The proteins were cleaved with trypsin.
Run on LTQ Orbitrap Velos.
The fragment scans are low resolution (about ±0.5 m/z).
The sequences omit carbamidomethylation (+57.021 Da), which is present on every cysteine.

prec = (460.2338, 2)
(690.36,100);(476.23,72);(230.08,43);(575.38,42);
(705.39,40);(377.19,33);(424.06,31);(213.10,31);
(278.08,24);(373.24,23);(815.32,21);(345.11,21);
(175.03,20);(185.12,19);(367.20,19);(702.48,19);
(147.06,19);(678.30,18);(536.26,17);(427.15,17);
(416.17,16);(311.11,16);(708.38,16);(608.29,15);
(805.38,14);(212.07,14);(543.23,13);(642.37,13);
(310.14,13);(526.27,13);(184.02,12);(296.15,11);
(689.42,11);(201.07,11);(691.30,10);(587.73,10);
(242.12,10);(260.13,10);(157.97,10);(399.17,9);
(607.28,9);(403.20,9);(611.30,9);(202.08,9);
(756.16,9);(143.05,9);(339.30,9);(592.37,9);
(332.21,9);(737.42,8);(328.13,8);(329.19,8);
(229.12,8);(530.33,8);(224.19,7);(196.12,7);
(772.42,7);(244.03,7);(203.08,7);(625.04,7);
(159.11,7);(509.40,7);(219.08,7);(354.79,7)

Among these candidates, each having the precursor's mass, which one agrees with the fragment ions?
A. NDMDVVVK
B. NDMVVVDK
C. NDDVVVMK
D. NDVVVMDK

The answer is NDDVVVMK, option C. Ion matches (b and y): 8 for A, 5 for B, 12 for C and 7 for D.

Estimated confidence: confident
Assignments: 690.36 (y6+) | 476.23 (y4+) | 230.08 (b2+) | 575.38 (y5+) | 377.19 (y3+) | 213.10 (b2-NH3+) | 278.08 (y2+) | 345.11 (b3+) | 147.06 (y1+) | 427.15 (b4-NH3+) | 416.17 (a4+) | 805.38 (y7+) | 212.07 (b2-H2O+) | 543.23 (b5+) | 642.37 (b6+) | 691.30 (y6+ isotope) | 260.13 (y2-H2O+) | 403.20 (y7++) | 328.13 (b3-NH3+)